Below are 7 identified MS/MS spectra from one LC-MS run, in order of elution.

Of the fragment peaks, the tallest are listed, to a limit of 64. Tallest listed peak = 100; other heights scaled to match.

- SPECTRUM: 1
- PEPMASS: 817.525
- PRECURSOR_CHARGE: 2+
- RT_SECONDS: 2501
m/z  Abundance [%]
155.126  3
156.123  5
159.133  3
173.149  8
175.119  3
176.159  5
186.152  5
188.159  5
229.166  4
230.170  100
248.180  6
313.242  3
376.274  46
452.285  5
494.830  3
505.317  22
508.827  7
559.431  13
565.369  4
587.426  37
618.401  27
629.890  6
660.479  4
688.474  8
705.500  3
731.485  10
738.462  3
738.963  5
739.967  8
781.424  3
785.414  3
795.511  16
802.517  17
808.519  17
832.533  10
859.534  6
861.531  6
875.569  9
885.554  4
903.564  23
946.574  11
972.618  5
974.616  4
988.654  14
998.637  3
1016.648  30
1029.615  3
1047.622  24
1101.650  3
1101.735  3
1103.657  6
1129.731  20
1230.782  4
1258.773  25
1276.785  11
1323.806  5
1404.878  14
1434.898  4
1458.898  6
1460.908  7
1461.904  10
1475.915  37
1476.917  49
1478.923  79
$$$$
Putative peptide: [TMT6plex]-K[TMT6plex]TNTILEK[TMT6plex]
Match confidence: secure, 99%
Order not fixed by the main ion series: none
Matched peaks:
230.17 tag ion
376.27 y1
452.29 b4++
505.32 y2
508.83 b5++
559.43 a1
565.37 b6++
587.43 b1
618.40 y3
629.89 b7++
660.48 a2
688.47 b2
731.49 y4
802.52 b3
808.52 p-H2O++
832.53 y5
875.57 a4
885.55 b4-H2O
903.56 b4
946.57 y6
988.65 a5
998.64 b5-H2O
1016.65 b5
1029.62 y7-H2O
1047.62 y7
1101.74 a6
1129.73 b6
1230.78 a7
1258.77 b7

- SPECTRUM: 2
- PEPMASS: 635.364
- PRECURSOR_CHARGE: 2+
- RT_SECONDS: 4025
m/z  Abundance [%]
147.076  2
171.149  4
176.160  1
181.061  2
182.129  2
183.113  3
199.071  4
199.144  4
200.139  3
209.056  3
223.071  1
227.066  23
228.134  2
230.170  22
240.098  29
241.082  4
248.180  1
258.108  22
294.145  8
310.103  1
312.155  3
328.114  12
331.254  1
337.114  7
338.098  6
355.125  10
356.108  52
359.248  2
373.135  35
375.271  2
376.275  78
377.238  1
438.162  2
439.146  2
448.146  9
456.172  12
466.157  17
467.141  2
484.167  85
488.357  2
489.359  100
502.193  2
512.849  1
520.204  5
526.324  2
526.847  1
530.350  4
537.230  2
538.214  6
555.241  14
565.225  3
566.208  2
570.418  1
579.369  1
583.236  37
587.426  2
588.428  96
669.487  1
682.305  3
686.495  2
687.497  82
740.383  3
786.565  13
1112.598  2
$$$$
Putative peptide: [TMT6plex]-FTFDGPK[TMT6plex]
Match confidence: probable, 85%
Competing matches: none of these, outside chance, 15%
Order not fixed by the main ion series: T2-D4, G5-P6
Matched peaks:
230.17 tag ion
359.25 y1-NH3
376.28 y1
377.24 b1
530.35 y3
740.38 b4

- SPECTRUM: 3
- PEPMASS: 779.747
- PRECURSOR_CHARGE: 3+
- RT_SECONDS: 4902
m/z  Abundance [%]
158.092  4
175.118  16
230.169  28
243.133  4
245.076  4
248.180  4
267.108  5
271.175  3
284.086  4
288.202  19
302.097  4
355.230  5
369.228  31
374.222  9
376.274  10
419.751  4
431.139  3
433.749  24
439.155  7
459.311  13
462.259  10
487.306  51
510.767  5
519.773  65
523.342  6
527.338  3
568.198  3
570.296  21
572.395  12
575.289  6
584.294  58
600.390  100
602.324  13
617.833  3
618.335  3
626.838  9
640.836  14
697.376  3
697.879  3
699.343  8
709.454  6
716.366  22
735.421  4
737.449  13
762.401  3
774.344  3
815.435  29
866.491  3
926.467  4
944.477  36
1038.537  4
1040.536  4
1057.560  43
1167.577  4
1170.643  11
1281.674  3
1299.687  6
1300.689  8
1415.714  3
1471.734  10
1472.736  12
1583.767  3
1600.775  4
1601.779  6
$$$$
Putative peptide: [TMT6plex]-SGLLHEGDEILEVNGQELR
Match confidence: secure, 99%
Order not fixed by the main ion series: S1-G2, G15-E17
Matched peaks:
158.09 y1-NH3
175.12 y1
230.17 tag ion
243.13 internal-EI
245.08 internal-DE
267.11 internal-HE
271.18 y2-NH3
284.09 internal-EGD-H2O
288.20 y2
302.10 internal-EGD
369.23 b5++
374.22 b2
431.14 internal-EGDE
433.75 b6++
439.16 internal-HEGD
459.31 a3
462.26 b7++
487.31 b3
510.77 b8-H2O++
519.77 b8++
572.40 a4
575.29 b9-H2O++
584.29 b9++
600.39 b4
602.32 y5
640.84 b10++
697.38 b11++
697.88 b11++ 13C
699.34 y6-NH3
709.45 a5
716.37 y6
737.45 b5
815.44 y7
866.49 b6
926.47 y8-H2O
944.48 y8
1038.54 b8
1040.54 y9-NH3
1057.56 y9
1167.58 b9
1170.64 y10
1281.67 y11-H2O
1299.69 y11
1300.69 y11 13C
1471.73 y13
1472.74 y13 13C
1600.78 y14
1601.78 y14 13C

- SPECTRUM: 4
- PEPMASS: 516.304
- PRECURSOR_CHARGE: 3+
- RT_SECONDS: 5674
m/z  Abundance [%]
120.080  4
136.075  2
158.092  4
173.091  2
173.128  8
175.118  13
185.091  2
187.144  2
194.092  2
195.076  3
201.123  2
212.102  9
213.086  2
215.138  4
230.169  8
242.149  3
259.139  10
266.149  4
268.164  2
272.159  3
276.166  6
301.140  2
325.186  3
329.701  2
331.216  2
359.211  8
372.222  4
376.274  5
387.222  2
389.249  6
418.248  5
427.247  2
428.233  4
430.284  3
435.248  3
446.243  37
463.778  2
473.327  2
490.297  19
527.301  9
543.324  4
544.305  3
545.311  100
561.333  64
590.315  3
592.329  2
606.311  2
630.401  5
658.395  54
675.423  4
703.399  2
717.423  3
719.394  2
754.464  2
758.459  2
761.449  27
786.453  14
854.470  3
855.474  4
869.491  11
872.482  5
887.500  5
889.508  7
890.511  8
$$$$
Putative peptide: [TMT6plex]-ESVIQTVATLTR
Match confidence: secure, 99%
Order not fixed by the main ion series: none
Matched peaks:
158.09 y1-NH3
173.09 internal-AT
173.13 internal-TV-CO
175.12 y1
187.14 internal-TL-CO
201.12 internal-TV
215.14 internal-TL
230.17 tag ion
242.15 internal-IQ
259.14 y2-NH3
272.16 internal-TVA
276.17 y2
331.22 a1
359.21 b1
372.22 y3-NH3
387.22 internal-ATLT
389.25 y3
418.25 a2
428.23 b2-H2O
446.24 b2
490.30 y4
527.30 b3-H2O
543.32 y5-H2O
544.31 y5-NH3
545.31 b3
561.33 y5
630.40 a4
658.40 b4
758.46 a5
761.45 y7
786.45 b5
869.49 b6-H2O
872.48 y8-NH3
887.50 b6
889.51 y8

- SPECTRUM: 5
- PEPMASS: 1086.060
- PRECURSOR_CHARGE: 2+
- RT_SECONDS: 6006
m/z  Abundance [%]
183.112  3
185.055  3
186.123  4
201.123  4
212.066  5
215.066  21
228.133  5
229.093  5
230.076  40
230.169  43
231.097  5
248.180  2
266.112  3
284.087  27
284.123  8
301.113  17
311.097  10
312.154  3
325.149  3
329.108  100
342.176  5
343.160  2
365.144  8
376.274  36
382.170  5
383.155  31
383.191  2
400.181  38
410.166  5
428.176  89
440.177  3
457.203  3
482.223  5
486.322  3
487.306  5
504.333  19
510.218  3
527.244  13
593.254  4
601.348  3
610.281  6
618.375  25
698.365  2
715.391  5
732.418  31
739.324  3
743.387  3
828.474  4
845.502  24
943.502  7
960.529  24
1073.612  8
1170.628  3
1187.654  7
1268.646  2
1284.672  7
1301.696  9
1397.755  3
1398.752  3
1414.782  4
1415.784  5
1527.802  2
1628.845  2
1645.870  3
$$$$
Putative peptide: [Acetyl]-GDNVVTELNNLDLNNQK[TMT6plex]
Match confidence: secure, 99%
Order not fixed by the main ion series: G1-D2, T6-E7
Matched peaks:
183.11 internal-VT-H2O
201.12 internal-VT
215.07 b2
228.13 internal-LN
229.09 internal-NN
230.08 internal-DN
230.17 tag ion
231.10 internal-TE
301.11 a3
311.10 b3-H2O
329.11 b3
342.18 internal-LNN
343.16 internal-NLD
376.27 y1
400.18 a4
410.17 b4-H2O
428.18 b4
457.20 internal-NNLD
486.32 y2-H2O
487.31 y2-NH3
504.33 y2
510.22 b5-NH3
527.24 b5
601.35 y3-NH3
610.28 b6-H2O
618.38 y3
715.39 y4-NH3
732.42 y4
739.32 b7-H2O
828.47 y5-NH3
845.50 y5
943.50 y6-NH3
960.53 y6
1073.61 y7
1170.63 y8-NH3
1187.65 y8
1284.67 y9-NH3
1301.70 y9
1397.76 y10-NH3
1398.75 y10-NH3 13C
1414.78 y10
1415.78 y10 13C

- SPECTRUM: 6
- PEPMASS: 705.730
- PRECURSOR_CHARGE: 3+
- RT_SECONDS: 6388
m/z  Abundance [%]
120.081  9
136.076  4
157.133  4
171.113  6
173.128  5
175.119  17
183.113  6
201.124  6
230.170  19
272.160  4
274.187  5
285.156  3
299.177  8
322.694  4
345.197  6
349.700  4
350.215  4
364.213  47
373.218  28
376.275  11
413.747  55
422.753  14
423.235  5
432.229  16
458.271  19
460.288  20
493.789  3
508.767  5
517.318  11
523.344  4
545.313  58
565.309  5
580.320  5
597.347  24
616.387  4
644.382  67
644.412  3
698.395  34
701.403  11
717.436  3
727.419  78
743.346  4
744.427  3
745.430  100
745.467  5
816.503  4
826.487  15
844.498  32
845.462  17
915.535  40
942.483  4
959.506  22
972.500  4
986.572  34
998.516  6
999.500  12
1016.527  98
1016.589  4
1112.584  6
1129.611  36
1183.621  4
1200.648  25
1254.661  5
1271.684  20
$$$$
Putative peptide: [TMT6plex]-DSIVTVAALGNFTHSVVR
Match confidence: secure, 99%
Order not fixed by the main ion series: S15-V16
Matched peaks:
120.08 F immonium
171.11 internal-VA
173.13 internal-SI-CO
175.12 y1
183.11 internal-SI-H2O
201.12 internal-SI
230.17 tag ion
272.16 internal-TVA
274.19 y2
285.16 internal-LGN
299.18 y5++
345.20 b1
349.70 y6++
423.24 y7++
432.23 b2
460.29 y4
508.77 y9++
517.32 a3
545.31 b3
565.31 y10++
580.32 y5-NH3
597.35 y5
616.39 a4
644.38 b4
698.40 y6
717.44 a5
727.42 b5-H2O
745.43 b5
816.50 a6
826.49 b6-H2O
844.50 b6
845.46 y7
915.54 b7
942.48 y8-NH3
959.51 y8
986.57 b8
998.52 y9-H2O
999.50 y9-NH3
1016.53 y9
1112.58 y10-NH3
1129.61 y10
1183.62 y11-NH3
1200.65 y11
1254.66 y12-NH3
1271.68 y12

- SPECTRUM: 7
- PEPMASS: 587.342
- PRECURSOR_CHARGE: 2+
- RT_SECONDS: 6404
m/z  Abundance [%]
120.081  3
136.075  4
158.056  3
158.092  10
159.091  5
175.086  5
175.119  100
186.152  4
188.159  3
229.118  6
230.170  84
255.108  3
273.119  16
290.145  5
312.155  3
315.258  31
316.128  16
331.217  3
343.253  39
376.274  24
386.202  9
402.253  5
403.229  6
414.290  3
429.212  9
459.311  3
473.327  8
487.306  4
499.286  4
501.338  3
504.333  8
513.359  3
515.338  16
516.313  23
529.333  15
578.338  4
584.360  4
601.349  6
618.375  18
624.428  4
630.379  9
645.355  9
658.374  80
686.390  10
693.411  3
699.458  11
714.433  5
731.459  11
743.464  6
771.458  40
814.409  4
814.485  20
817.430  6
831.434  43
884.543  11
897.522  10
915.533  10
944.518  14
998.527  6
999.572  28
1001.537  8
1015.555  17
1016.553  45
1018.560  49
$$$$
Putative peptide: [TMT6plex]-IWEILDR
Match confidence: secure, 99%
Order not fixed by the main ion series: none
Matched peaks:
158.09 y1-NH3
159.09 W immonium
175.12 y1
229.12 internal-LD
230.17 tag ion
273.12 y2-NH3
290.15 y2
315.26 a1
316.13 internal-WE
343.25 b1
386.20 y3-NH3
403.23 y3
429.21 internal-WEI
499.29 y4-NH3
501.34 a2
516.31 y4
529.33 b2
578.34 p-H2O++
630.38 a3
645.36 y5
658.37 b3
743.46 a4
771.46 b4
814.41 y6-NH3
831.43 y6
884.54 b5
999.57 b6
Probably mixed in: [TMT6plex]-TALAIDTIINQK[TMT6plex] (3+, m/z 587.03): y1 376.27, b2 402.25, y2 504.33, b3 515.34, y3 618.38, b5 699.46, y4 731.46, b6 814.49, b7 915.53

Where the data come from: Sample: Drosophila melanogaster. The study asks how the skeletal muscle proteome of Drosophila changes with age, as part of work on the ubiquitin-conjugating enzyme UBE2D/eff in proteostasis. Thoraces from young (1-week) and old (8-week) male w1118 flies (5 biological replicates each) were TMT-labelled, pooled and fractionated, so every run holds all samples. The peptides result from digestion with trypsin. Instrument: Orbitrap Fusion, HCD.